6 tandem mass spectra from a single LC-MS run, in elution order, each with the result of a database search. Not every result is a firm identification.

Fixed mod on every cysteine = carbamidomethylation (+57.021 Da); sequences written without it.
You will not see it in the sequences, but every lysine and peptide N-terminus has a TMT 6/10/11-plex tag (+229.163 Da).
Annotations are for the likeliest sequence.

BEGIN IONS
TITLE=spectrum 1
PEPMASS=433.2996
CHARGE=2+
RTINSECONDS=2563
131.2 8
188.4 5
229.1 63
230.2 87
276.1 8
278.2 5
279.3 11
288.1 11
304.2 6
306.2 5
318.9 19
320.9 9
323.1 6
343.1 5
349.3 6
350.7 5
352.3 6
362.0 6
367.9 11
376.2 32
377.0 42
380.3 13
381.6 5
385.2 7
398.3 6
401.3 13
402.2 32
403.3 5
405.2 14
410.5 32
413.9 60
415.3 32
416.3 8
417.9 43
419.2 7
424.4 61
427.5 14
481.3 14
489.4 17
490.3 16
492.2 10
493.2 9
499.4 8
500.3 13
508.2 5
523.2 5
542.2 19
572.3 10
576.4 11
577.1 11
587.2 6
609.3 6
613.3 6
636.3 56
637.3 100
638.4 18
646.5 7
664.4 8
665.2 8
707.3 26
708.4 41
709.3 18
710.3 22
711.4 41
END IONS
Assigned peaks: none
Peptide candidates: unknown
Observed mass: 864.585 Da

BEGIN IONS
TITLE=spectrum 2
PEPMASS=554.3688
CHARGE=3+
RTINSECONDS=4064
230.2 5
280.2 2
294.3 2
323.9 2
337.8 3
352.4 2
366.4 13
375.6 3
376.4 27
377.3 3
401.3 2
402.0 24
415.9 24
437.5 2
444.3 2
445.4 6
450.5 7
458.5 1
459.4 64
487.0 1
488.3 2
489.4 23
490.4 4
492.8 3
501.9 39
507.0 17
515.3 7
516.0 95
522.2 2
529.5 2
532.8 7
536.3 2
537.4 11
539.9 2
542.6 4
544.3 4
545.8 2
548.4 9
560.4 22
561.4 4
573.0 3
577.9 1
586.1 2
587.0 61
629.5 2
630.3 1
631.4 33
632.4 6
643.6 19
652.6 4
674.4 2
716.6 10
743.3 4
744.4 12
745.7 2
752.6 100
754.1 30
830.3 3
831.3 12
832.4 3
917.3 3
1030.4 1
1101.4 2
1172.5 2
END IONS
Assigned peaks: b5++ 516.0 | b4++ 459.4 | y6++ 587.0 | y3 631.4 | b2 489.4 | b3 560.4 | b5-H2O++ 507.0 | y4 or b7++ 744.4 | p-H2O+++ 548.4 | b4-H2O++ 450.5 | y3 isotope 632.4 | b3 isotope 561.4 | b2 isotope 490.4
Peptide candidates:
1) VCAKLVKR 40%
2) anything else 60%
Observed mass: 1660.085 Da

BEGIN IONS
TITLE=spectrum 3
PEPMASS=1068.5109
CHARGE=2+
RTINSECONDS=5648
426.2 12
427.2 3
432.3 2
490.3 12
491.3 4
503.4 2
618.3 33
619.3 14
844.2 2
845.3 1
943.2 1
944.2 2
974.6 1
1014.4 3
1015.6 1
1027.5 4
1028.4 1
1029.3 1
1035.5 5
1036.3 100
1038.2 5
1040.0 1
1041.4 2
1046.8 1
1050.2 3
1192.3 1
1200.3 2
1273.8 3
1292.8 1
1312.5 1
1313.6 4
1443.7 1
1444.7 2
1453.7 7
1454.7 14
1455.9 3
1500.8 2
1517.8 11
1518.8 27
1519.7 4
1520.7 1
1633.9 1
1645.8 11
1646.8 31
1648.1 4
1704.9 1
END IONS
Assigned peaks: none
Peptide candidates: not identified
Observed mass: 2135.007 Da

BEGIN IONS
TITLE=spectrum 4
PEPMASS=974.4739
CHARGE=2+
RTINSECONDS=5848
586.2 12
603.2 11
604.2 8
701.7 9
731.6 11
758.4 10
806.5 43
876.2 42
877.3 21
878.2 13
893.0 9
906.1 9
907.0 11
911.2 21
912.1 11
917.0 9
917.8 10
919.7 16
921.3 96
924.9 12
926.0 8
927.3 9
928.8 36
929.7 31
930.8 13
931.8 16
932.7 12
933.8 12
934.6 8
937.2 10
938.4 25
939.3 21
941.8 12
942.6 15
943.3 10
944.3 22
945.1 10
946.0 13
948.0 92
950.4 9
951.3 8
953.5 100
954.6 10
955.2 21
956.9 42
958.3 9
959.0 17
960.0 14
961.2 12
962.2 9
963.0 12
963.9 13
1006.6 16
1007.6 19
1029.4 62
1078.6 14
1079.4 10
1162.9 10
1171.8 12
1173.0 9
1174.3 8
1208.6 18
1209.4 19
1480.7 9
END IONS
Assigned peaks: none
Peptide candidates: no peptide assigned
Observed mass: 1946.933 Da

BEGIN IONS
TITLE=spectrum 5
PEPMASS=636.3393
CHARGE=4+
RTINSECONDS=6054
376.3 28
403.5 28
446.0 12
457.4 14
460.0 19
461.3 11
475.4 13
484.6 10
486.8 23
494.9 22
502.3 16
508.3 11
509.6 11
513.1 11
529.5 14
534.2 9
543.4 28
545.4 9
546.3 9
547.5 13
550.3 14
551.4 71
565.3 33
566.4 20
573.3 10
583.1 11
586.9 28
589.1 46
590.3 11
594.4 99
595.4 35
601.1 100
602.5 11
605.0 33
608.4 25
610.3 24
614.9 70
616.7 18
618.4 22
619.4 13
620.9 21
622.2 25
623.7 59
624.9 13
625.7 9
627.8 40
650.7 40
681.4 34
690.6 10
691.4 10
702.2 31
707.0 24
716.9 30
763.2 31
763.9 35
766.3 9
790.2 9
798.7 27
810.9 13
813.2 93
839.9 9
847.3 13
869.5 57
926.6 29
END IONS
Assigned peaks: none
Peptide candidates: unknown
Observed mass: 2541.328 Da

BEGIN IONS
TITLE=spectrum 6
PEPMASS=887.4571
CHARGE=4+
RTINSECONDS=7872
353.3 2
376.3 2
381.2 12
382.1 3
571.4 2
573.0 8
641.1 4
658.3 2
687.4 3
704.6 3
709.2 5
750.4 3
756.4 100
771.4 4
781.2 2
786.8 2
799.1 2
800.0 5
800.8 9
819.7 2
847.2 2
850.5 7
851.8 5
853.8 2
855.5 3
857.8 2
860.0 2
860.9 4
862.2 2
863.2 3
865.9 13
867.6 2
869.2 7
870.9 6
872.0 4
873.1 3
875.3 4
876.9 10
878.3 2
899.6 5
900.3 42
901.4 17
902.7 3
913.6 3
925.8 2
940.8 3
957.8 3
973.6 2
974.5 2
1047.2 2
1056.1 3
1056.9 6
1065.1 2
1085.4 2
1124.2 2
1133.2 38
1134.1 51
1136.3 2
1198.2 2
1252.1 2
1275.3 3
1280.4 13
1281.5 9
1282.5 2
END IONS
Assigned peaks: none
Peptide candidates: not identified
Observed mass: 3545.799 Da

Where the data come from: Sample species: Homo sapiens. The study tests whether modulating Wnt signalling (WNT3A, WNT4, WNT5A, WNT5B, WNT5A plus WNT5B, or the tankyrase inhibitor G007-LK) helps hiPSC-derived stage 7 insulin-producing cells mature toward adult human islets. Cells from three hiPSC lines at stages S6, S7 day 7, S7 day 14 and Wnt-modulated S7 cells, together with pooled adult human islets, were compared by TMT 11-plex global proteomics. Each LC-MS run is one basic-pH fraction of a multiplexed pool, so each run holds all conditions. Sample conditions: run type: fraction series; material: hiPSC-derived pancreatic endocrine cells and adult pancreatic islets (mixed in TMT pool); extract: basic pH reversed-phase peptide fraction. The digest was prepared with trypsin. The mass spectrometer used was Orbitrap Fusion, with CID as the fragmentation method. Fragments were measured at unit resolution, so match them within 0.5 m/z.